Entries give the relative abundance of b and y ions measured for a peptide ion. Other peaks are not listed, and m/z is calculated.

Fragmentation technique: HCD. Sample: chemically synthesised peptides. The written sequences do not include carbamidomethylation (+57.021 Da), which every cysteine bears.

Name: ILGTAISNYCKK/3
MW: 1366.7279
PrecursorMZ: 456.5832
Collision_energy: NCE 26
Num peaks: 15
147.113 9 y1
227.175 15 b2
275.208 5 y2
400.192 5 y6^2+
435.238 6 y3
456.734 49 y7^2+
492.253 19 y8^2+
542.776 13 y9^2+
571.287 100 y10^2+
598.302 5 y4
627.829 60 y11^2+
712.345 9 y5
799.377 59 y6
912.461 20 y7
983.498 12 y8

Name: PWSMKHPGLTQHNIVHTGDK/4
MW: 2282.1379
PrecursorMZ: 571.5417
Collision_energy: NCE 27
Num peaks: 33
147.113 23 y1
257.145 8 y7^3+
284.139 33 b2
319.161 8 y3
384.187 20 b6^2+
420.209 13 y4
442.235 15 y8^2+
467.568 13 b12^3+
505.582 55 b13^3+
506.267 100 y14^3+
510.765 8 y9^2+
543.277 42 b14^3+
551.953 10 y15^3+
557.268 27 y5
574.794 7 y10^2+
625.318 12 y11^2+
630.307 12 b5
632.319 15 b11^2+
638.332 8 y17^3+
655.669 7 b17^3+
656.336 32 y6
667.343 83 y18^3+
700.848 10 b12^2+
710.371 15 y13^2+
729.369 65 y19^3+
757.870 8 b13^2+
758.897 68 y14^2+
767.366 13 b6
769.420 23 y7
827.426 8 y15^2+
863.946 5 b15^2+
883.463 15 y8
932.475 7 b16^2+

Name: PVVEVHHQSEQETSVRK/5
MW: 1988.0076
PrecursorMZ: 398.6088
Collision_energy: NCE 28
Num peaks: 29
147.113 12 y1
197.128 56 b2
245.161 17 y4^2+
266.813 3 b7^3+
295.685 40 y5^2+
296.197 29 b3
303.214 25 y2
309.500 4 b8^3+
338.510 15 b9^3+
360.206 5 y6^2+
381.524 16 b10^3+
399.716 24 b7^2+
402.282 39 y3
424.235 4 y7^2+
425.239 35 b4
463.746 21 b8^2+
489.243 7 y12^3+
489.314 100 y4
507.262 21 b9^2+
524.308 7 b5
532.273 4 y9^2+
571.783 24 b10^2+
590.362 56 y5
635.812 8 b11^2+
661.367 26 b6
700.334 5 b12^2+
719.405 21 y6
798.426 4 b7
847.463 4 y7

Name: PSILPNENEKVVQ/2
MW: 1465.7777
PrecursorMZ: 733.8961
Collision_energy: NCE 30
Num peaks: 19
147.076 57 y1
185.092 34 b2
246.145 19 y2
298.176 100 b3
411.260 32 b4
473.308 9 y4
528.770 20 y9^2+
585.312 8 y10^2+
611.327 19 b11^2+
660.862 10 b12^2+
716.394 5 y6
845.436 4 y7
959.479 4 y8
994.484 7 b9
1056.532 83 y9
1122.579 8 b10
1169.616 14 y10
1221.647 9 b11
1320.716 9 b12

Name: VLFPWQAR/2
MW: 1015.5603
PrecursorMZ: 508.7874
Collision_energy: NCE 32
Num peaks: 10
175.119 4 y1
213.160 37 b2
246.156 3 y2
329.177 47 y5^2+
374.215 8 y3
402.711 12 y6^2+
560.294 21 y4
657.347 100 y5
804.415 52 y6
917.499 6 y7

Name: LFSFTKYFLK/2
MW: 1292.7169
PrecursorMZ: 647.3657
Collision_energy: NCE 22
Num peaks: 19
147.113 24 y1
260.197 8 y2
261.160 49 b2
348.192 15 b3
407.265 5 y3
473.773 6 y7^2+
495.260 2 b4
517.289 100 y8^2+
570.329 14 y4
590.824 52 y9^2+
596.308 3 b5
698.424 8 y5
724.403 4 b6
799.471 22 y6
887.466 10 b7
946.540 18 y7
1033.572 97 y8
1147.619 25 b9
1180.640 5 y9

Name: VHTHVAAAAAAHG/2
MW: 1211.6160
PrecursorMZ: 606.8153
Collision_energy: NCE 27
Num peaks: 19
213.098 82 y2
237.135 100 b2
284.135 26 y3
338.182 58 b3
355.172 14 y4
438.228 16 y10^2+
475.241 19 b4
488.752 54 y11^2+
557.281 40 y12^2+
568.284 17 y7
569.299 46 b12^2+
574.310 33 b5
639.321 56 y8
738.389 28 y9
858.458 13 b9
875.448 71 y10
929.495 31 b10
976.496 90 y11
1000.532 57 b11